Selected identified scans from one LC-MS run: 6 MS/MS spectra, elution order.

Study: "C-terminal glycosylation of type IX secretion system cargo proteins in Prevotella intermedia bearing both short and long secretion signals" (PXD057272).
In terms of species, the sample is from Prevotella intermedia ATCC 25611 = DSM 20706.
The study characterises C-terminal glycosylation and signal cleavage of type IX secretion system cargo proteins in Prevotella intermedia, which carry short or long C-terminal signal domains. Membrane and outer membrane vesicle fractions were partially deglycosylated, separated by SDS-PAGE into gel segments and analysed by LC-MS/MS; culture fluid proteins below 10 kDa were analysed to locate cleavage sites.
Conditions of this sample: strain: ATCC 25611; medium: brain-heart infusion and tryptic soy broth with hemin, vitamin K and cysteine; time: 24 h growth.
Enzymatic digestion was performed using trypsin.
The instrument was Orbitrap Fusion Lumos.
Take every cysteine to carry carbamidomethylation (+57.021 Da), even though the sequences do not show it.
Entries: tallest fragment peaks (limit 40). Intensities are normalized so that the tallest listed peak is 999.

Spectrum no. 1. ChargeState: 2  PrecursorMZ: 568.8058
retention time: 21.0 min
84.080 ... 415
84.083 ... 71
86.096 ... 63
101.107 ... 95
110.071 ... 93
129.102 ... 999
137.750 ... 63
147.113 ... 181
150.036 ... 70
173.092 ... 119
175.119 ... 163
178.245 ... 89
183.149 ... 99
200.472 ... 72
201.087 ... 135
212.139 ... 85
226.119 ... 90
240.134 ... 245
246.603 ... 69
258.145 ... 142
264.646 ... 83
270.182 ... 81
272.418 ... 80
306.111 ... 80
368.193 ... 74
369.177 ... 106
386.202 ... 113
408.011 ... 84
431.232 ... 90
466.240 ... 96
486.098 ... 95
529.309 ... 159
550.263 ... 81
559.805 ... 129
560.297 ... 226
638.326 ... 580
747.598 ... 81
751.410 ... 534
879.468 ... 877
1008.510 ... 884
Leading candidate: KEQLATQYR
P(correct): 99%
Alternative assignments: none
Peaks accounted for:
mz,ion
175.12,y(1)+
466.24,y(3)+
638.33,y(5)+
751.41,y(6)+
879.47,y(7)+
1008.51,y(8)+
258.15,b(2)+
386.20,b(3)+
550.26,y(4)-NH3+
431.23,y(7)-H2O++
240.13,b(2)-H2O+
368.19,b(3)-H2O+
369.18,b(3)-NH3+
101.11,a(1)+
559.81,prec-H2O++
560.30,prec-NH3++
173.09,AT internal
84.08,K-NH3 immonium
86.10,L/I immonium

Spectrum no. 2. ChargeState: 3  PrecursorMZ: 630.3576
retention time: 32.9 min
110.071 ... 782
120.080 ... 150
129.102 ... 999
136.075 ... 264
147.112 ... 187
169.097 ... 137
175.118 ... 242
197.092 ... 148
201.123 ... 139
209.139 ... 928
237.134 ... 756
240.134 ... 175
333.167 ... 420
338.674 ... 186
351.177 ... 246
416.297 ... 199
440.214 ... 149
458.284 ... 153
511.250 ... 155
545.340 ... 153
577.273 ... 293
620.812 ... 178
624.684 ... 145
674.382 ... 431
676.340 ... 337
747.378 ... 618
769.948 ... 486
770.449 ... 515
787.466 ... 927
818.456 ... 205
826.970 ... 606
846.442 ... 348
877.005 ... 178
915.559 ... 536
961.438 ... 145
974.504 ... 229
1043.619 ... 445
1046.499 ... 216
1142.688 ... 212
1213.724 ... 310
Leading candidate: HVNPEVAVQKLEELRK
P(correct): 99%
Alternative assignments: none
Peaks accounted for:
mz,ion
147.11,y(1)+
416.30,y(3)+
545.34,y(4)+
674.38,y(5)+
787.47,y(6)+
915.56,y(7)+
458.28,y(7)++
1043.62,y(8)+
1142.69,y(9)+
1213.72,y(10)+
769.95,y(13)++
826.97,y(14)++
237.13,b(2)+
351.18,b(3)+
577.27,b(5)+
676.34,b(6)+
338.67,b(6)++
747.38,b(7)+
846.44,b(8)+
974.50,b(9)+
129.10,y(1)-H2O+
818.46,y(14)-NH3++
333.17,b(3)-H2O+
209.14,a(2)+
624.68,prec-NH3+++
440.21,VNPE internal
110.07,H immonium
770.45,y(13)++ isotope

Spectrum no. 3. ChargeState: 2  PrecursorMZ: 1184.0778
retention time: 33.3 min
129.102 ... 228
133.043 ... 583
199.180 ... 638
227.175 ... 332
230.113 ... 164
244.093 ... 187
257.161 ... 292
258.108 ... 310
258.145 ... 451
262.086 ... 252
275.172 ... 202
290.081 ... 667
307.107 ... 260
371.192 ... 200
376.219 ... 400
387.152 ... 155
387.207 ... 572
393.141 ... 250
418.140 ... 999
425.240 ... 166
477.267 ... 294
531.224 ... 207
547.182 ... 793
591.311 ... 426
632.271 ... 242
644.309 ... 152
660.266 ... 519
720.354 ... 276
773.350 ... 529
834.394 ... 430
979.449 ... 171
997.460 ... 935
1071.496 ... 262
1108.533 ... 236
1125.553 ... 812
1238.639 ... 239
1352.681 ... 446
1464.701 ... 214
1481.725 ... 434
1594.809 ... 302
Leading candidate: LICEQEIENIKYNENTTQK
P(correct): 99%
Alternative assignments: none
Peaks accounted for:
mz,ion
275.17,y(2)+
376.22,y(3)+
477.27,y(4)+
591.31,y(5)+
720.35,y(6)+
834.39,y(7)+
997.46,y(8)+
1125.55,y(9)+
1238.64,y(10)+
1352.68,y(11)+
1481.73,y(12)+
1594.81,y(13)+
227.18,b(2)+
387.21,b(3)+
644.31,b(5)+
773.35,b(6)+
129.10,y(1)-H2O+
257.16,y(2)-H2O+
258.15,y(2)-NH3+
979.45,y(8)-H2O+
1108.53,y(9)-NH3+
1464.70,y(12)-NH3+
199.18,a(2)+
230.11,TQ internal
244.09,EN internal
258.11,EQ internal
262.09,CE-CO internal
290.08,CE internal
371.19,QEI internal
387.15,EQE internal
418.14,CEQ internal
531.22,ICEQ internal
547.18,CEQE internal
133.04,C(cam) immonium

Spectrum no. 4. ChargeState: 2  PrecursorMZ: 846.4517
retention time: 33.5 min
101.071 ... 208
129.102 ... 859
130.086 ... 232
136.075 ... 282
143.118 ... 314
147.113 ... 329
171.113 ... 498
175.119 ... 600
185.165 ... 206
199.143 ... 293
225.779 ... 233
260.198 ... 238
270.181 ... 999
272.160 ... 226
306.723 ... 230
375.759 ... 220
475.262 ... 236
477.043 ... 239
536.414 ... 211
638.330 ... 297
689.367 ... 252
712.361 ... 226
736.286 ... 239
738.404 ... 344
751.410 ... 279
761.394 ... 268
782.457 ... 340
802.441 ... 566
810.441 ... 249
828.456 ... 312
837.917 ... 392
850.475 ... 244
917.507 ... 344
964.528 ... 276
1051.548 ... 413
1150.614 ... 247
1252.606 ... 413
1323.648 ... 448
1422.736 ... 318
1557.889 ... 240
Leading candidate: GLVVAGYDKTPSDLTR
P(correct): 90%
Alternative assignments: none
Peaks accounted for:
mz,ion
175.12,y(1)+
917.51,y(8)+
1252.61,y(11)+
1323.65,y(12)+
1422.74,y(13)+
761.39,y(14)++
171.11,b(2)+
270.18,b(3)+
143.12,a(2)+
136.08,Y immonium

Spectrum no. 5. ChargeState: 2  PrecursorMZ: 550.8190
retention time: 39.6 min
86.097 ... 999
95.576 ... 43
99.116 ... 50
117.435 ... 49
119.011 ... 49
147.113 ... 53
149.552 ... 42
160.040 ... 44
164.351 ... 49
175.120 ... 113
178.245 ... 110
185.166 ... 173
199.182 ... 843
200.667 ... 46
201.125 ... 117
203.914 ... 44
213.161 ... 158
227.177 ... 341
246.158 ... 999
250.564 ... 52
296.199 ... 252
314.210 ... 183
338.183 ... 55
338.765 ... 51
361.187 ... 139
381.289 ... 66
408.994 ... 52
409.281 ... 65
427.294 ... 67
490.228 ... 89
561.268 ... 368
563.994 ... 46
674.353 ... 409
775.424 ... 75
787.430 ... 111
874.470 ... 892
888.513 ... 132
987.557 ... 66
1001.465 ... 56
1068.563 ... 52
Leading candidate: ILSLIAEDAR
P(correct): 99%
Alternative assignments: none
Peaks accounted for:
mz,ion
175.12,y(1)+
246.16,y(2)+
361.19,y(3)+
490.23,y(4)+
561.27,y(5)+
674.35,y(6)+
787.43,y(7)+
874.47,y(8)+
987.56,y(9)+
227.18,b(2)+
314.21,b(3)+
427.29,b(4)+
296.20,b(3)-H2O+
409.28,b(4)-H2O+
199.18,a(2)+
201.13,LS internal
86.10,L/I immonium

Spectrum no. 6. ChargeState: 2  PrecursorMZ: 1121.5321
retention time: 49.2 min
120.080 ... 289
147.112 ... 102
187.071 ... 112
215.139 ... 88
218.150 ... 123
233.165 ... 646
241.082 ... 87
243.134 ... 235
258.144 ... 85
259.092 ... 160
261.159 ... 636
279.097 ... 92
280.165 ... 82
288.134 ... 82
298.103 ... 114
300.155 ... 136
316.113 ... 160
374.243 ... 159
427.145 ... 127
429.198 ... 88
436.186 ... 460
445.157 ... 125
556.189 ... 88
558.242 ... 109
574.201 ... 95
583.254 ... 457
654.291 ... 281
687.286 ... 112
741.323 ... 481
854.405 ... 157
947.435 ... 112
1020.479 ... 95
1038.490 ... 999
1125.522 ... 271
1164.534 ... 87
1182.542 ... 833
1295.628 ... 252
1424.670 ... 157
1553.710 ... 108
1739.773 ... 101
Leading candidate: FILEGEEEIGSPSLSAFCEK
P(correct): 99%
Alternative assignments: none
Peaks accounted for:
mz,ion
147.11,y(1)+
436.19,y(3)+
583.25,y(4)+
654.29,y(5)+
741.32,y(6)+
854.41,y(7)+
1038.49,y(9)+
1125.52,y(10)+
1182.54,y(11)+
1295.63,y(12)+
1424.67,y(13)+
1553.71,y(14)+
1739.77,y(16)+
261.16,b(2)+
374.24,b(3)+
947.44,b(8)+
258.14,y(2)-H2O+
1020.48,y(9)-H2O+
1164.53,y(11)-H2O+
233.17,a(2)+
187.07,EG internal
215.14,LE-CO internal
241.08,EE-H2O internal
243.13,LE internal
259.09,EE internal
298.10,EGE-H2O internal
300.16,LEG internal
316.11,EGE internal
429.20,LEGE internal
445.16,EGEE internal
120.08,F immonium